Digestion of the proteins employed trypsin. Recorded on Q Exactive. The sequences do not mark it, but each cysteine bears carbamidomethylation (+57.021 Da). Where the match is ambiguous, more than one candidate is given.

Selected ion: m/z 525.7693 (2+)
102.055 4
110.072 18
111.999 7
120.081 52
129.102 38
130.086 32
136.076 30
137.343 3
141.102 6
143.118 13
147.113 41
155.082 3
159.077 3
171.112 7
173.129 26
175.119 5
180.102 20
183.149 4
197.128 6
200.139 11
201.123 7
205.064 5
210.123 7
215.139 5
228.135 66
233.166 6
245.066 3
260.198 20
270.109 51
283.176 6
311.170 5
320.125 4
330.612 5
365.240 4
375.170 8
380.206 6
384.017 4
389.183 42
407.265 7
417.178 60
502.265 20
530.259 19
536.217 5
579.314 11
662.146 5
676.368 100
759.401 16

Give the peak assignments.
147.11,y1 +K
260.20,y2 +I
407.27,y3 +F
579.31,y5 +GD
676.37,y6 +P
228.14,b3 +GGI
375.17,b4 +M(+15.99)
129.10,y1-H2O
130.09,y1-NH3
759.40,y7-CH4SO
210.12,b3-H2O
311.17,b4-CH4SO
200.14,a3
143.12,int. GI-CO
155.08,int. PG
171.11,int. GI
270.11,int. PGD
320.13,int. GDF
417.18,int. PGDF
530.26,int. PGDFI
120.08,immonium F

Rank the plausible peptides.
GGIM(+15.99)PGDFIK
Conf.: 0.99
Other possibilities: none